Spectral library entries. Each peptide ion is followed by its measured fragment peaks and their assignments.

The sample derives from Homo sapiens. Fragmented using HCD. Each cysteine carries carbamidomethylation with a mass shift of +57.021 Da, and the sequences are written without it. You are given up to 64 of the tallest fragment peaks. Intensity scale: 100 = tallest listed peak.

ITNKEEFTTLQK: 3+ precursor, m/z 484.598
(110.072,8%)
(120.082,40%) (F immonium)
(129.103,73%) (y1-H2O)
(130.087,10%) (y1-NH3)
(142.124,20%)
(147.114,25%) (y1)
(152.108,5%)
(175.120,5%)
(186.088,5%)
(187.145,43%) (a2)
(195.113,5%)
(199.181,6%)
(203.104,5%) (int TT)
(209.094,10%)
(215.140,21%) (b2)
(216.099,22%) (int TN)
(226.119,34%)
(240.135,10%)
(242.151,6%) (int LQ)
(243.146,7%) (int NK)
(257.161,18%) (y2-H2O)
(258.144,34%) (y2-NH3)
(275.173,28%) (y2)
(300.131,5%)
(309.158,6%)
(327.166,7%)
(355.163,6%)
(368.196,6%)
(388.257,11%) (y3)
(409.209,6%)
(413.214,5%)
(417.724,6%)
(444.258,52%)
(455.229,7%)
(473.239,20%) (b8-H2O 2+)
(489.306,41%) (y4)
(553.796,10%) (y9-NH3 2+)
(557.347,34%)
(562.306,46%) (y9 2+)
(567.303,8%)
(590.355,50%) (y5)
(602.292,20%)
(602.811,9%)
(610.815,21%) (y10-NH3 2+)
(619.326,47%) (y10 2+)
(651.848,11%)
(652.335,21%)
(653.325,7%)
(660.850,23%) (y11-H2O 2+)
(661.339,35%) (y11-NH3 2+)
(666.906,5%)
(669.850,100%) (y11 2+)
(670.343,67%)
(675.336,19%)
(715.365,23%) (b6)
(721.351,8%)
(733.437,10%)
(737.427,23%) (y6)
(745.374,7%)
(850.404,9%)
(866.473,38%) (y7)
(883.416,23%)
(995.515,55%) (y8)
(1123.611,19%) (y9)
Confidence: very strong, 99%

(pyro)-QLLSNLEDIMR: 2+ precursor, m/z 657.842
(101.071,8%) (Q immonium)
(102.055,9%) (E immonium)
(104.053,10%) (M immonium)
(110.072,20%)
(111.044,12%)
(115.087,4%)
(116.071,9%)
(117.091,7%)
(119.049,7%)
(120.081,48%)
(129.102,54%)
(131.070,8%)
(133.086,100%)
(136.076,21%)
(137.060,11%)
(155.070,10%)
(156.077,9%)
(157.061,10%)
(158.092,12%) (y1-NH3)
(159.092,22%)
(166.086,4%)
(173.129,24%) (int LS-CO)
(175.119,49%) (y1)
(177.112,11%)
(183.113,14%) (int LS-H2O)
(183.150,7%)
(184.072,8%) (int SN-H2O)
(187.133,9%)
(197.129,27%) (a2)
(200.139,9%) (int NL-CO)
(201.124,20%) (int LS)
(202.083,23%) (int SN)
(210.149,4%)
(215.139,7%)
(225.123,10%) (b2)
(228.134,12%) (int NL)
(229.118,9%) (int DI)
(252.134,7%)
(270.145,11%)
(283.129,8%)
(289.133,21%) (y2-NH3)
(297.156,13%) (int LSN-H2O)
(298.139,9%)
(306.160,31%) (y2)
(310.213,13%) (a3)
(315.166,13%) (int LSN)
(338.207,21%) (b3)
(358.161,13%) (int LED)
(399.188,8%)
(407.229,9%) (b4-H2O)
(419.244,67%) (y3)
(425.239,15%) (b4)
(517.243,8%) (y4-NH3)
(534.271,55%) (y4)
(645.301,11%) (y5-H2O)
(652.367,8%) (b6)
(663.314,68%) (y5)
(776.398,58%) (y6)
(786.384,7%)
(873.414,20%) (y7-NH3)
(890.439,31%) (y7)
(959.459,9%) (y8-H2O)
(960.447,20%) (y8-NH3)
(977.474,68%) (y8)
Confidence: very strong, 99%

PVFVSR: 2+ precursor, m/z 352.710
(110.072,5%)
(112.088,2%) (R-NH3 immonium)
(115.087,3%)
(120.081,16%) (F immonium)
(122.081,2%)
(129.103,24%)
(130.062,2%)
(130.087,5%)
(136.076,18%)
(143.119,2%)
(147.114,10%)
(147.977,2%)
(153.104,3%)
(157.110,3%) (y1-H2O)
(157.135,4%)
(158.093,11%) (y1-NH3)
(159.091,2%)
(169.135,77%) (a2)
(169.306,2%)
(173.129,3%)
(175.120,38%) (y1)
(181.098,4%)
(185.129,3%)
(197.130,22%) (b2)
(215.141,2%)
(219.150,6%) (int VF-CO)
(234.658,2%)
(235.120,3%)
(238.134,2%)
(242.190,2%)
(245.126,7%) (y2-NH3)
(247.146,6%) (int VF)
(248.162,3%)
(262.153,4%) (y2)
(295.015,3%)
(305.992,3%)
(344.199,4%) (b3)
(361.223,5%) (y3)
(381.227,3%)
(383.219,5%)
(442.280,6%)
(443.512,3%)
(464.303,3%)
(469.527,3%)
(491.266,5%) (y4-NH3)
(508.291,100%) (y4)
(579.336,4%)
(582.777,3%)
(607.363,30%) (y5)
(709.679,3%)
Confidence: very strong, 98%

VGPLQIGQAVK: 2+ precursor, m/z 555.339
(110.072,15%)
(120.081,7%)
(127.087,20%) (int GP-CO)
(129.103,30%) (a2)
(130.087,19%) (y1-NH3)
(136.076,6%)
(147.113,23%) (y1)
(155.082,31%) (int GP)
(155.093,4%)
(157.097,6%) (b2)
(175.119,13%)
(183.150,87%) (int PL-CO)
(186.088,6%) (int GQ)
(211.145,36%) (int PL)
(225.160,5%)
(240.172,6%)
(242.151,5%) (int LQ)
(245.077,3%)
(246.158,4%)
(246.182,16%) (y2)
(250.990,3%)
(254.150,20%) (b3)
(257.126,16%) (int GQA)
(268.167,19%) (int GPL)
(299.173,15%) (int QIG)
(317.220,24%) (y3)
(328.200,7%)
(339.167,5%)
(339.203,48%) (int PLQ)
(339.241,24%) (a4)
(356.195,12%) (int GQAV)
(362.165,4%)
(363.221,7%)
(367.233,4%) (b4)
(370.209,6%) (int IGQA)
(379.197,4%)
(396.226,12%) (int GPLQ)
(406.187,3%)
(407.188,15%)
(410.203,5%)
(445.277,4%) (y4)
(450.272,13%)
(452.291,4%) (int PLQI)
(464.289,4%)
(469.284,10%)
(477.295,30%) (y9 2+)
(481.243,24%)
(502.301,98%) (y5)
(505.805,4%) (y10 2+)
(529.352,5%)
(580.318,5%)
(608.370,4%)
(615.386,100%) (y6)
(666.405,12%)
(691.393,4%)
(708.407,12%)
(725.434,28%)
(726.418,95%) (y7-NH3)
(743.443,73%) (y7)
(748.418,6%)
(856.528,56%) (y8)
(923.452,4%)
(953.582,13%) (y9)
(1010.599,22%) (y10)
Confidence: very strong, 99%